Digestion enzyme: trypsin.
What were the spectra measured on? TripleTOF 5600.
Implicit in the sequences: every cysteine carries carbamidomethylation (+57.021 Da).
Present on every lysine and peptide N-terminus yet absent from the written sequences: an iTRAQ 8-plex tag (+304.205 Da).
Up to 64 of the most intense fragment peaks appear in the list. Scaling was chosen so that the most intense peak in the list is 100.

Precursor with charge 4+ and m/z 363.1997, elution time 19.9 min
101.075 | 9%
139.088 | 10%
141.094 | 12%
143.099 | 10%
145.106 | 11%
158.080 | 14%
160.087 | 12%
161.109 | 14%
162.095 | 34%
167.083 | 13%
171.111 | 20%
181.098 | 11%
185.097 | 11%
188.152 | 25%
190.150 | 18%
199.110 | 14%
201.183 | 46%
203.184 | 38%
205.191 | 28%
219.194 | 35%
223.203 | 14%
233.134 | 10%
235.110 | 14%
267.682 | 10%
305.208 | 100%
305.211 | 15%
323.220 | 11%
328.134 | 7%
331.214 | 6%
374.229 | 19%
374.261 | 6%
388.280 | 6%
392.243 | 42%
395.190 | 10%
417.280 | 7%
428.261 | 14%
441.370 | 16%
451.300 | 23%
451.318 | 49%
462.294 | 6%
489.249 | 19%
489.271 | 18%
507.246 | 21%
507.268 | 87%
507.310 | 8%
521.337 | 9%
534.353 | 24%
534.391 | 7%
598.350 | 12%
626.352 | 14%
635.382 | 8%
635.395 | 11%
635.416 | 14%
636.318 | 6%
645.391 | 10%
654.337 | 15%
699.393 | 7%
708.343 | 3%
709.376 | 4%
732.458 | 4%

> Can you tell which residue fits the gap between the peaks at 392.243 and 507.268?
Subtraction gives 115.025, which matches the residue mass of aspartate (D) (115.027).

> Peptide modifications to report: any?
Modified: yes (oxidation on M6).

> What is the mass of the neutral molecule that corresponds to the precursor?
Taking the proton mass 1.00728 off the m/z and then multiplying by 4 gives 1448.770 Da.

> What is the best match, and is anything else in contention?
SDFPTM(ox)K, firm, 99%

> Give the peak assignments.
y1 +K: 451.318
y2 +M(ox): 598.350
y3 +T: 699.393
b1 +S: 392.243
b2 +D: 507.268
b3 +F: 654.337
y2-CH4SO: 534.353
y3-CH4SO: 635.395
b3-H2O: 636.318
tag ion: 305.211

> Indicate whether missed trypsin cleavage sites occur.
None present.

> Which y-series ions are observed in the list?
y1, y2 and y3.